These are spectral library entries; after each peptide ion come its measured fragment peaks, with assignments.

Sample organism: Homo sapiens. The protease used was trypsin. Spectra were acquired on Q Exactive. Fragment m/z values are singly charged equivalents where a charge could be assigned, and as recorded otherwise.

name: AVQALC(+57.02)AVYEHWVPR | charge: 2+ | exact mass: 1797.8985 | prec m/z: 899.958
mass,rel. int.,Annotation
272.171,7,y2
299.171,5,b3
313.185,1,int. QAL
370.209,8,b4
371.239,4,y3
455.297,2,a5
483.292,5,b5
515.257,2,
544.255,1,
557.320,5,y4
643.321,4,b6
694.379,8,y5
697.341,2,
714.364,2,b7
813.428,2,b8
823.421,3,y6
986.482,7,y7
1085.555,2,y8
1316.620,5,y10
1429.705,4,y11
1500.738,6,y12
1610.765,4,
1628.800,10,y13
1780.899,3,
1798.903,100,p
2216.068,1,
Match probability: 99%